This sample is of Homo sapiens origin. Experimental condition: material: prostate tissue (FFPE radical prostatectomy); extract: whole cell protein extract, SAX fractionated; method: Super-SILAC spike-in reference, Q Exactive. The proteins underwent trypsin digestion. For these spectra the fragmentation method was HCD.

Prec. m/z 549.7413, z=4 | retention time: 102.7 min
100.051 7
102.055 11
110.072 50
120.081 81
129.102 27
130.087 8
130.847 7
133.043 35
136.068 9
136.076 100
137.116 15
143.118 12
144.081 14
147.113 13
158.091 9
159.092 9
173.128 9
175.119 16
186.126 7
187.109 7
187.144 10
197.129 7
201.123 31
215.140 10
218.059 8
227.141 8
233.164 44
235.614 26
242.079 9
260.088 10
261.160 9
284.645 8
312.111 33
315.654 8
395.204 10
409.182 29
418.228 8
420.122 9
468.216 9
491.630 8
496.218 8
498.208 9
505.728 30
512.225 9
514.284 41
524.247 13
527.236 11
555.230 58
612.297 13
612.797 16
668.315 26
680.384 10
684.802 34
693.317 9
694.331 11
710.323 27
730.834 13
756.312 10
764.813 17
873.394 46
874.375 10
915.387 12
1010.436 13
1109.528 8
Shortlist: {"[Carbamyl]-MHSVGIC[Carbamidomethyl]GSDVHYWEYGR": 0.99}
Modified residues: carbamylation on the N-terminus and carbamidomethylation on C7; Formula: C95H134N28O29S2; Monoisotopic mass: 2194.9313 Da; Share of listed intensity explained: 52%; Bonds covered: 12 of 17; Protein: Sorbitol dehydrogenase (SORD, Q00796); Species: Homo sapiens; Residues the ladder does not order: M1-H2, S3-V4, G8-D10, Y16-G17
Fragment ions: 136.076 imm Y; 555.230 b5; 110.072 imm H; 873.394 y6; 133.043 imm C(cam); 684.802 y11²⁺; 312.111 b2; 505.728 y7²⁺; 710.323 y5; 668.315 b6; 764.813 y12²⁺; 175.119 y1; 1010.436 y7; 524.247 y4; 527.236 a5; 102.055 imm E; 395.204 y3; 260.088 int. GSD; 756.312 y12-NH3²⁺; 498.208 b4; 159.092 imm W; 158.091 y1-NH3; 242.079 int. GSD-H2O; 496.218 b13³⁺; 1109.528 y8; 218.059 int. C[Carbamidomethyl]G; 187.109 int. SV